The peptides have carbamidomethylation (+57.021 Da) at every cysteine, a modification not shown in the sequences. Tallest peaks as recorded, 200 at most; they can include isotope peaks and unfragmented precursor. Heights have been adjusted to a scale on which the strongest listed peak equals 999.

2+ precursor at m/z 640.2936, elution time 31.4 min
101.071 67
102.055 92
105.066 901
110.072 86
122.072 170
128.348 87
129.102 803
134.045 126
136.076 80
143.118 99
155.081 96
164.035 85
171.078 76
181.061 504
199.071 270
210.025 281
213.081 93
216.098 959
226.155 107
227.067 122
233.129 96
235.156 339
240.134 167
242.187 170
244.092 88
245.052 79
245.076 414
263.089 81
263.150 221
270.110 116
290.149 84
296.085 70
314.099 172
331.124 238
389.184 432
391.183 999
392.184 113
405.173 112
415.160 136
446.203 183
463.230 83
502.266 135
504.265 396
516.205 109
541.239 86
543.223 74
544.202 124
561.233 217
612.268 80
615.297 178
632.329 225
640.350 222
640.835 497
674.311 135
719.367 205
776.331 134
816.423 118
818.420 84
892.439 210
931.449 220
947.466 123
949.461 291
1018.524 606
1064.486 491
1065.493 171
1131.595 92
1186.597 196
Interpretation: SQDGPYQIKED 99%
Mods: none; Elemental formula: C54H82N14O22; Monoisotopic mass: 1278.5728 Da; Mass error: -0.1 ppm; Intensity explained: 45%; Cleavages seen: 8 of 10; Termini: one end was not made by the enzyme; Residues whose order the peaks leave open: S1-Q2, P5-Y6
Peak assignments: 134.045 = y1 +D, 263.089 = y2 +E, 391.183 = y3 +K, 504.265 = y4 +I, 632.329 = y5 +Q, 892.439 = y7 +PY, 949.461 = y8 +G, 1064.486 = y9 +D, 216.098 = b2 +SQ, 331.124 = b3 +D, 245.076 = y2-H2O, 615.297 = y5-NH3, 931.449 = y8-H2O, 199.071 = b2-NH3, 314.099 = b3-NH3, 270.110 = int(DGP), 389.184 = int(PYQ), 446.203 = int(GPYQ), 502.266 = int(PYQI), 101.071 = Imm-Q, 102.055 = Imm-E, 136.076 = Imm-Y, 392.184 = y3 M+1, 1065.493 = y9 M+1

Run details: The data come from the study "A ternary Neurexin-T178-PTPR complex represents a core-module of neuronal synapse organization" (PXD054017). Species listed for the study: Mus musculus and Rattus norvegicus. Cleavage enzyme: trypsin.